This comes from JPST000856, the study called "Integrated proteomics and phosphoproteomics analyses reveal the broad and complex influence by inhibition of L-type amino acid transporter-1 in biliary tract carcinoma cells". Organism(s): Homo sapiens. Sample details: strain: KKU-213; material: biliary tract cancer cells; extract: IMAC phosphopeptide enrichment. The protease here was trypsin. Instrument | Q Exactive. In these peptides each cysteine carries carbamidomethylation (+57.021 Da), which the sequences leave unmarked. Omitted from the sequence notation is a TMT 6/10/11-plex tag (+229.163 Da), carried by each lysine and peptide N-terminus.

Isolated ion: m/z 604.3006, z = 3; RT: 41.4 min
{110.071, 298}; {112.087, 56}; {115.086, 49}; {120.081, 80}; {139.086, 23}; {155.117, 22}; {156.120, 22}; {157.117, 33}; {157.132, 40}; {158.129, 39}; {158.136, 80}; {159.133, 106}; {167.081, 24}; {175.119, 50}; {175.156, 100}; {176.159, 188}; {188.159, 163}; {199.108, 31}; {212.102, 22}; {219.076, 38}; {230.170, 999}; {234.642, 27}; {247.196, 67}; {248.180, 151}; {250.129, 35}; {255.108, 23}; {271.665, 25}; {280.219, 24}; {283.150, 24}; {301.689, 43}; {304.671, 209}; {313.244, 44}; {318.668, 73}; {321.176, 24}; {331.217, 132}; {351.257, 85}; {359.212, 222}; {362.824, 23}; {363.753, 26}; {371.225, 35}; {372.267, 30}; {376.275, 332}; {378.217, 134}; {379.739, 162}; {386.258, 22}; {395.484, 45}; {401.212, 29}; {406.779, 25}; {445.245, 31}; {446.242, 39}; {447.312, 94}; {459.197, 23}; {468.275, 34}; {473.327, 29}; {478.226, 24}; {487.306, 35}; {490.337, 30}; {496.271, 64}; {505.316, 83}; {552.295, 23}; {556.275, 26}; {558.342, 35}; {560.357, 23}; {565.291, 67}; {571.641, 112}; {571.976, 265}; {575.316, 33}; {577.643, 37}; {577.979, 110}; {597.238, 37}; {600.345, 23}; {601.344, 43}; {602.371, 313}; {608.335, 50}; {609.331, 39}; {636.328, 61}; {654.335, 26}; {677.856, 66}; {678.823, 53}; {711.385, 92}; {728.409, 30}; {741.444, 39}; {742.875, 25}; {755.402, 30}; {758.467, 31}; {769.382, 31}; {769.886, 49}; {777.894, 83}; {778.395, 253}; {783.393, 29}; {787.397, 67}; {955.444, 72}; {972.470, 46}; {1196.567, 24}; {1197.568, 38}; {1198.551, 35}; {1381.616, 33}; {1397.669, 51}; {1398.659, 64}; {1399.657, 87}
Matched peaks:
376.275  y1
505.316  y2
602.371  y3
301.689  y3(2+)
758.467  y4
379.739  y4(2+)
359.212  b1
496.271  b2
487.306  y2-18
741.444  y4-17
371.225  y4-17(2+)
609.331  y9-98(2+)
677.856  y10-98(2+)
565.291  b3-98
283.150  b3-98(2+)
636.328  b4-98
318.668  b4-98(2+)
783.393  b5-98
955.444  b7-98
478.226  b7-98(2+)
556.275  b8-98(2+)
331.217  a1
468.275  a2
571.641  precursor-98(3+)
110.071  immonium H
112.087  immonium R-17
120.081  immonium F
230.170  intact tag
Best match: EHS(ph)AFGDRPEK [0.99]
PTMs: phosphorylation on S3
Error: -0.9 ppm
Cleavages seen: 6 of 10
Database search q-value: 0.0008
Protein: Protein transport protein Sec16A (SEC16A, O15027)
Position in protein: 1303-1313
Protein's organism: Homo sapiens
Order taken from the database: S3-D7